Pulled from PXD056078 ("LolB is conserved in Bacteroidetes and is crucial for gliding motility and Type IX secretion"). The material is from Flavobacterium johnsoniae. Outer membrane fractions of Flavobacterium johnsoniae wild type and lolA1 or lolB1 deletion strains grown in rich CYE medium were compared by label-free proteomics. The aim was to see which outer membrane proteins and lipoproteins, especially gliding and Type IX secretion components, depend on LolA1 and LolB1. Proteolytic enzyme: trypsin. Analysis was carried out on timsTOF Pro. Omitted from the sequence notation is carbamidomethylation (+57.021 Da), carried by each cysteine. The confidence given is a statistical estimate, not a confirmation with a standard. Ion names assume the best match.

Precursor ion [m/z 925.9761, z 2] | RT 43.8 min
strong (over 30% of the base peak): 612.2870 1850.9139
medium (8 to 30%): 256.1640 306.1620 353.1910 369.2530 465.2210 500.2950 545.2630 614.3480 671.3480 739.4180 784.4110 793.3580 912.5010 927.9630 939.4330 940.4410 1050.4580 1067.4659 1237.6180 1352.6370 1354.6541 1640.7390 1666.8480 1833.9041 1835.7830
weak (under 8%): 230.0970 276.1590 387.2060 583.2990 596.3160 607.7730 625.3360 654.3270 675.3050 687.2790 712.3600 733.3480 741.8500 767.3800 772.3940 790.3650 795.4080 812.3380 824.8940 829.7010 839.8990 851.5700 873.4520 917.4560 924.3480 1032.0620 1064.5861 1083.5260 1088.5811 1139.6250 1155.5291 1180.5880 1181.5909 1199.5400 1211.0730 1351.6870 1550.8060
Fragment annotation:
- y4+, 465.2210
- y5+ +F, 612.2870
- y9+, 939.4330
- y11+ +IQ, 1180.5880
- y12+ +G, 1237.6180
- y14++ +MN, 741.8500
- y16+ +AL, 1666.8480
- b3+ +AIA, 256.1640
- b4+ +L, 369.2530
- b5+ +M, 500.2950
- b6+ +N, 614.3480
- b7+ +G, 671.3480
- b9+ +IQ, 912.5010
- y10-NH3+, 1050.4580
- y14-NH3++, 733.3480
- y16-H2O++, 824.8940
- b6-H2O+, 596.3160
- b7-NH3+, 654.3270
- p-NH3++, 917.4560
- y11+ M+1, 1181.5909
Top hit: AIALMNGIQGNGVFCTGK
Estimated probability: 90%
Alternative assignments: -
Elemental formula: C79H131N23O24S2 | Calculated monoisotopic mass: 1849.9179 Da | Mass error: +10.7 ppm | Observed mass: 1849.938 Da | Residues whose order the peaks leave open: A1-I2, I8-Q9, G10-V13, C15-K18